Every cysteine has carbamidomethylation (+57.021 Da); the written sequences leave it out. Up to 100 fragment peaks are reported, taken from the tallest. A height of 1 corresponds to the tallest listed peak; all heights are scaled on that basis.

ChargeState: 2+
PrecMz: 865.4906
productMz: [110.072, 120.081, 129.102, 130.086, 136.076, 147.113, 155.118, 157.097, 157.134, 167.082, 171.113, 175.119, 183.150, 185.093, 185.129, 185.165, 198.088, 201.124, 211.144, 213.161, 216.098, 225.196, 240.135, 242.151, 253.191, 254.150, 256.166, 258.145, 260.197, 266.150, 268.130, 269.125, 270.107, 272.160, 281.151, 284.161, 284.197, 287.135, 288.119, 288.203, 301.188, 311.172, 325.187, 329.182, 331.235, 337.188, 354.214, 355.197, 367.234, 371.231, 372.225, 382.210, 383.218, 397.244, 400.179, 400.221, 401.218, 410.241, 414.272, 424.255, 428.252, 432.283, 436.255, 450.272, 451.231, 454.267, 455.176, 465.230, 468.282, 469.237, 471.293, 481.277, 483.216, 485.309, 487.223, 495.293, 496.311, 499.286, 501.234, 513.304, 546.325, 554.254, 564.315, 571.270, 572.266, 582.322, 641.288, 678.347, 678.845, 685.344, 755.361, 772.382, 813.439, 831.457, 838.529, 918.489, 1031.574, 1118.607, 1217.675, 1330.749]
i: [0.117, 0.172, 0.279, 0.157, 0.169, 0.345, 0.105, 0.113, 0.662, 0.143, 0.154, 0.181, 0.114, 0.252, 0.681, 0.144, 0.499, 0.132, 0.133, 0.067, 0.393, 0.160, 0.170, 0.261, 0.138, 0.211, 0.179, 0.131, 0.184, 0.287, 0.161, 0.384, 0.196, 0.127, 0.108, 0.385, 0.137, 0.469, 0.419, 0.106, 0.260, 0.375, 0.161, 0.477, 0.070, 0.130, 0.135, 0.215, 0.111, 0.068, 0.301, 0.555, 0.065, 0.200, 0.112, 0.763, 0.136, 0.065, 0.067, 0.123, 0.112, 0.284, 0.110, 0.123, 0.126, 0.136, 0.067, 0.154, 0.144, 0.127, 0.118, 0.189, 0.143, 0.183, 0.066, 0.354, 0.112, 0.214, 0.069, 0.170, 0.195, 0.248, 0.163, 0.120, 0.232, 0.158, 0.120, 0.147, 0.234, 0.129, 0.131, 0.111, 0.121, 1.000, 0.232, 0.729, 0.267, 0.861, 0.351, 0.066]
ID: AIGSALVSLSPSTNTAIK (confident)
PTMs: none
Molecular formula: C75H132N20O26
Calculated monoisotopic mass: 1728.9622 Da
Mass error: +2.6 ppm
Bonds covered: 14 of 17
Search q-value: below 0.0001
Protein's organism: Neurospora crassa
Precursor neutral mass: 1728.967 Da
Matched peaks: 129.102 -> y1-H2O, 130.086 -> y1-NH3, 147.113 -> y1, 157.097 -> internal-SP-CO, 157.134 -> a2, 167.082 -> internal-SP-H2O, 171.113 -> internal-IG, 185.093 -> internal-SP, 185.129 -> b2, 185.165 -> internal-LV-CO, 198.088 -> internal-TN-H2O, 201.124 -> internal-SL, 213.161 -> internal-LV, 216.098 -> internal-TN, 240.135 -> internal-IGS-H2O, 242.151 -> b3, 254.150 -> internal-SAL-H2O, 258.145 -> internal-IGS, 260.197 -> y2, 269.125 -> internal-NTA-H2O, 272.160 -> internal-SAL, 284.197 -> internal-ALV, 287.135 -> internal-NTA, 301.188 -> a4, 311.172 -> b4-H2O, 329.182 -> b4, 331.235 -> y3, 371.231 -> internal-SALV, 372.225 -> a5, 382.210 -> b5-H2O, 400.221 -> b5, 414.272 -> y4-H2O, 432.283 -> y4, 451.231 -> y9-NH3++, 485.309 -> a6, 495.293 -> b6-H2O, 501.234 -> internal-PSTNT, 513.304 -> b6, 546.325 -> y5, 572.266 -> internal-PSTNTA, 831.457 -> y8, 918.489 -> y9, 1031.574 -> y10, 1118.607 -> y11, 1217.675 -> y12, 1330.749 -> y13

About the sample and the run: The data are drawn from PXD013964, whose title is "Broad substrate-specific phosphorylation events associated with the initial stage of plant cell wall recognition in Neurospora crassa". The sample was taken from Neurospora crassa. Sample conditions: strain: FGSC 2489; genotype: wild type; medium: Vogel's salts, pre-grown on 2% sucrose; treatment: D-galacturonic acid + L-rhamnose; dose: 1 mM each; time: 2 minute. Digested with trypsin. Data were collected on Q Exactive.